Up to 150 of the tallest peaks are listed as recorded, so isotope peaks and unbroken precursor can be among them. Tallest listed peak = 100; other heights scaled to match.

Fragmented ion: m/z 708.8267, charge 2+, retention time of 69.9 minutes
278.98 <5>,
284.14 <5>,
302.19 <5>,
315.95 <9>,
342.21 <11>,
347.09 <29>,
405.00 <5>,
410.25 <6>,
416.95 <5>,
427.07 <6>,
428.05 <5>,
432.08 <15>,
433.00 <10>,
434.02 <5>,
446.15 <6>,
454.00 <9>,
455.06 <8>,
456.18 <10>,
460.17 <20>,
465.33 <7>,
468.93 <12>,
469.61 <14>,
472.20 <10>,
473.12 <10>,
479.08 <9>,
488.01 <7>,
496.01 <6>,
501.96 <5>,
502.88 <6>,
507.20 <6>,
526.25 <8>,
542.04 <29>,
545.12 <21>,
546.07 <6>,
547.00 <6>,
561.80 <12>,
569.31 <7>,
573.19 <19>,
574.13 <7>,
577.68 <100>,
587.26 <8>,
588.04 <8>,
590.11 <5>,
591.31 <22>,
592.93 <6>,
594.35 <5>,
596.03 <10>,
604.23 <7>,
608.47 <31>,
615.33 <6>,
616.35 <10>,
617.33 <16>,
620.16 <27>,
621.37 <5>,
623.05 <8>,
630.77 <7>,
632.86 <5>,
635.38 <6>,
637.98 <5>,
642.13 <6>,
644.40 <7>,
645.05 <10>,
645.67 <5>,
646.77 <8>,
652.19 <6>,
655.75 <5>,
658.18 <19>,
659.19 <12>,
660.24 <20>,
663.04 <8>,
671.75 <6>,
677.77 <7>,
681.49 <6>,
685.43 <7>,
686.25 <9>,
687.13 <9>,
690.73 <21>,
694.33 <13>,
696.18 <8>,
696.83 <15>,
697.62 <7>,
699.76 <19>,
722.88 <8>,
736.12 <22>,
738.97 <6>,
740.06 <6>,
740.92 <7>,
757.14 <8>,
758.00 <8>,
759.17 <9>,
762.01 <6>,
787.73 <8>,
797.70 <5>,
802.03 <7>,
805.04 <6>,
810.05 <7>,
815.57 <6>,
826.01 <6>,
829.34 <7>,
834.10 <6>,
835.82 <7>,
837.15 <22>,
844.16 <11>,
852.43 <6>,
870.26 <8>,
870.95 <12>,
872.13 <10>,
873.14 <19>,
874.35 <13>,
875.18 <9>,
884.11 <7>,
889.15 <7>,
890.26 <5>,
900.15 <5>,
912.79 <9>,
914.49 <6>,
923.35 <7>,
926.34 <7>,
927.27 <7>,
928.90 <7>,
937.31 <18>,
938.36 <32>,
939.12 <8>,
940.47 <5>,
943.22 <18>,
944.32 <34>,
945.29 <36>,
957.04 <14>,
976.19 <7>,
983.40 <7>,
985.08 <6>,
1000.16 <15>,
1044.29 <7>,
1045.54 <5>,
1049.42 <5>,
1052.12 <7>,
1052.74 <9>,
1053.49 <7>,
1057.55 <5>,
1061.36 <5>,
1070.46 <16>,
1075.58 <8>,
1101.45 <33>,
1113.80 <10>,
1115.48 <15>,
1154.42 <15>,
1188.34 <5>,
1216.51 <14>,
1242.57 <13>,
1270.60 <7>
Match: SC[Nethylmaleimide]TYTYLLGDR (99%)
Error: -0.2 ppm; Share of listed intensity explained: 11%; Cleavages seen: 5 of 10; From protein: Persulfide dioxygenase ETHE1, mitochondrial (Ethe1, Q9DCM0); Location: 33-43; Organism: Mus musculus
Fragment ions:
| m/z | ion |
|---|---|
| 315.95 | b2 |
| 347.09 | y3 |
| 460.17 | y4 |
| 573.19 | y5 |
| 574.13 | y5 13C |
| 699.76 | p-H2O++ |
| 844.16 | b6 |
| 983.40 | y8-NH3 |
| 1070.46 | b8 |
| 1101.45 | y9 |
| 1242.57 | b10 |

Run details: The peptides come from proteins digested with trypsin. The instrument in this experiment was Orbitrap Fusion Lumos; ions were fragmented by CID. Fragment m/z values are accurate only to about 0.5.